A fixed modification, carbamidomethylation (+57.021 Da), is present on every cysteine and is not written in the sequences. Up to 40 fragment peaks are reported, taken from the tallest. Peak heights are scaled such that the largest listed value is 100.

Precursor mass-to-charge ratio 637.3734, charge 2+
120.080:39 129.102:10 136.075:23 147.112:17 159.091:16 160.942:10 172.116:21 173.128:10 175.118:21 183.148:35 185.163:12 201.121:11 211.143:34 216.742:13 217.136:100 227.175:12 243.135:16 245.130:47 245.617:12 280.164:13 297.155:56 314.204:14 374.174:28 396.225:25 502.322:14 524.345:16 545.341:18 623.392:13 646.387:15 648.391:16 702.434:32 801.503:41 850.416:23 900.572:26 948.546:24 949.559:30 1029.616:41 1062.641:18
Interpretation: MLEVVSLLLEK
Reliability: secure
Share of listed intensity explained: 40%
Bond coverage: 6 of 10
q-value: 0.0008
Protein: Lecithin retinol acyltransferase (LRAT, O95237)
Protein positions: 5-15
Species: Homo sapiens
Peptide ends: one end was not made by the enzyme
Stretches of unproven order: M1-L2, S6-L7, L8-E10
Peak annotations: y1 at 147.112; y4 at 502.322; y6 at 702.434; y7 at 801.503; y8 at 900.572; y9 at 1029.616; b2 at 245.130; b3 at 374.174; y1-H2O at 129.102; a2 at 217.136; int(SLL) at 314.204

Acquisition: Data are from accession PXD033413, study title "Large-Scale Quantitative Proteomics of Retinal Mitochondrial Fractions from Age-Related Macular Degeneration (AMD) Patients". Sample organism: Homo sapiens. Experimental condition: material: retinal pigment epithelium, organelle-enriched fraction; clinical group: early AMD (Minnesota Grading System stage 2). The digestion used trypsin. Spectra from Orbitrap Fusion Lumos.